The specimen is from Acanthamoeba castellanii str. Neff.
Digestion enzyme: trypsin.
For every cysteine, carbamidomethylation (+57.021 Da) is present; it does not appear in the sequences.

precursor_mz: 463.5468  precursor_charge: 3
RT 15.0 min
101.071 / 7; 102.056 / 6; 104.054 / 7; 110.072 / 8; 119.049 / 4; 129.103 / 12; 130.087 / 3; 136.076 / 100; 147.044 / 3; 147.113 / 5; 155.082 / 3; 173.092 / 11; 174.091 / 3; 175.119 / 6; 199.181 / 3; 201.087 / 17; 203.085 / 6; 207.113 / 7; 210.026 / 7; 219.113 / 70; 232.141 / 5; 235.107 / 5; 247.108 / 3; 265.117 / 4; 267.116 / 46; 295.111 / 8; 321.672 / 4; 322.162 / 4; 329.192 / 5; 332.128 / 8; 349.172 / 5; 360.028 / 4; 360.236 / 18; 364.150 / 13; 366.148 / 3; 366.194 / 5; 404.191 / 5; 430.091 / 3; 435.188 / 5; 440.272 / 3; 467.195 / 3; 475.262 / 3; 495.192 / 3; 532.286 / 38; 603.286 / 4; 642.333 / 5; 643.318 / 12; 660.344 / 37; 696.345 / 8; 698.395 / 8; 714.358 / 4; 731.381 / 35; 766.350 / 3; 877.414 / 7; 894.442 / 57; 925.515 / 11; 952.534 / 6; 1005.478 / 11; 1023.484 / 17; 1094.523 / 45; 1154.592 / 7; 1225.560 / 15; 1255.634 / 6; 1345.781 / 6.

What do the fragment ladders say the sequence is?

Neutral precursor mass: 1387.619 Da, from m/z 463.5468 at charge 3+.

We read the y series from the C-terminus, starting from water plus a proton (19.018):
y1 147.113: +128.095 = K
y3 360.236: +213.123 = a gap (could be G + R, or N + V, in either order)
y4 475.262: +115.026 = D
y5 532.286: +57.024 = G
y6 660.344: +128.058 = Q
y7 731.381: +71.037 = A
y8 894.442: +163.061 = Y
y9 1023.484: +129.042 = E
y10 1094.523: +71.039 = A
y11 1225.560: +131.037 = M
Between the last y ion and the whole peptide (MH+): 163.07 = Y

Stepping through the b ions from the N-terminus, beginning from a proton (1.007):
b2 295.111: +294.104 = a gap (could be F + M(+15.99), or M + Y, in either order)
b3 366.148: +71.037 = A
b4 495.192: +129.044 = E

From these steps alone: YMAEYAQGD<213.123>K.

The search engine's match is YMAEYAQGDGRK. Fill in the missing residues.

Gap 213.123 -> GR (213.123)
The peptide's calculated mass is 1387.619 Da.

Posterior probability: 99%
Fragment ions:
| m/z | ion |
|---|---|
| 101.071 | Q immonium |
| 102.056 | E immonium |
| 104.054 | M immonium |
| 129.103 | y_1-H2O |
| 130.087 | y_1-NH3 |
| 136.076 | Y immonium |
| 147.113 | y_1 |
| 173.092 | int. AE-CO |
| 201.087 | int. AE |
| 203.085 | int. MA |
| 207.113 | int. YA-CO |
| 235.107 | int. YA |
| 267.116 | a_2 |
| 295.111 | b_2 |
| 321.672 | y_6-H2O²⁺ |
| 322.162 | y_6-NH3²⁺ |
| 332.128 | int. MAE |
| 360.236 | y_3 |
| 364.150 | int. AEY |
| 366.148 | b_3 |
| 366.194 | y_7²⁺ |
| 435.188 | int. AEYA |
| 467.195 | a_4 |
| 475.262 | y_4 |
| 495.192 | b_4 |
| 532.286 | y_5 |
| 642.333 | y_6-H2O |
| 643.318 | y_6-NH3 |
| 660.344 | y_6 |
| 714.358 | y_7-NH3 |
| 731.381 | y_7 |
| 877.414 | y_8-NH3 |
| 894.442 | y_8 |
| 1005.478 | y_9-H2O |
| 1023.484 | y_9 |
| 1094.523 | y_10 |
| 1225.560 | y_11 |